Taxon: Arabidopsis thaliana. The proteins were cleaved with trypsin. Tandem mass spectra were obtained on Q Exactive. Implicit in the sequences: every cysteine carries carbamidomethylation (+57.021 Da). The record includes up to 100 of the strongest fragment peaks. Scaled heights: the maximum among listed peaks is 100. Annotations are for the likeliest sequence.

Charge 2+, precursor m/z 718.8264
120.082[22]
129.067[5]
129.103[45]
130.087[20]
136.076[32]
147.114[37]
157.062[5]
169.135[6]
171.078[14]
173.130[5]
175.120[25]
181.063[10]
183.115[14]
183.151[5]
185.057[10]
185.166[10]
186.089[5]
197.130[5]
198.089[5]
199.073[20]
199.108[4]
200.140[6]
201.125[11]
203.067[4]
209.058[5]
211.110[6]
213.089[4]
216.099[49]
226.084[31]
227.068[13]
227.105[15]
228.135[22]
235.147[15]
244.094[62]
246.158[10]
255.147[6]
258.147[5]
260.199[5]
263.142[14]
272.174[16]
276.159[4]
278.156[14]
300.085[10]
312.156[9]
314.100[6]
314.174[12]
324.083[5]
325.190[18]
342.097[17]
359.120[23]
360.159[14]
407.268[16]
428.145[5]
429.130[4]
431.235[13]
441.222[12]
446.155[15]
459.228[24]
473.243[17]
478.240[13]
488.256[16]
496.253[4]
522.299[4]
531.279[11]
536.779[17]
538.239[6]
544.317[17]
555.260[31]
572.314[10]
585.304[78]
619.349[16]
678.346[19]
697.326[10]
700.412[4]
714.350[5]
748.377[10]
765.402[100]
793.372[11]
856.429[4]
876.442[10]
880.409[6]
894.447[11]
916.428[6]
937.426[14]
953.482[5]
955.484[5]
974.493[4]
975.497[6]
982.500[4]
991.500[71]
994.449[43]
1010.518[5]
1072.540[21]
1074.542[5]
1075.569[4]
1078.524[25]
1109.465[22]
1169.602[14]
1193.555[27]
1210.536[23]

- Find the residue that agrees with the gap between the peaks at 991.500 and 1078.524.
  The spacing comes out at 87.024. That corresponds to serine (S), residue mass 87.032.

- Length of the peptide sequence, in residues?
  The peptide is 12 residues long.

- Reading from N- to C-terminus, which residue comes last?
  K, lysine.

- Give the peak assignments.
  - 147.114: y(1) +K
- 278.156: y(2) +M
- 441.222: y(3) +Y
- 555.260: y(4) +N
- 765.402: y(6) +PI
- 894.447: y(7) +E
- 991.500: y(8) +P
- 496.253: y(8)^2+
- 1078.524: y(9) +S
- 1193.555: y(10) +D
- 244.094: b(2) +NE
- 359.120: b(3) +D
- 446.155: b(4) +S
- 129.103: y(1)-18
- 130.087: y(1)-17
- 538.239: y(4)-17
- 748.377: y(6)-17
- 876.442: y(7)-18
- 226.084: b(2)-18
- 227.068: b(2)-17
- 342.097: b(3)-17
- 428.145: b(4)-18
- 429.130: b(4)-17
- 216.099: a(2)
- 185.057: DS-18 internal
- 199.108: PE-28 internal
- 200.140: IN-28 internal
- 203.067: DS internal
- 227.105: PE internal
- 228.135: IN internal
- 325.190: PIN internal
- 488.256: PINY internal
- 714.350: PEPINY internal
- 136.076: imm. Y

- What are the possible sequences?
  1) NEDSPEPINYMK	99%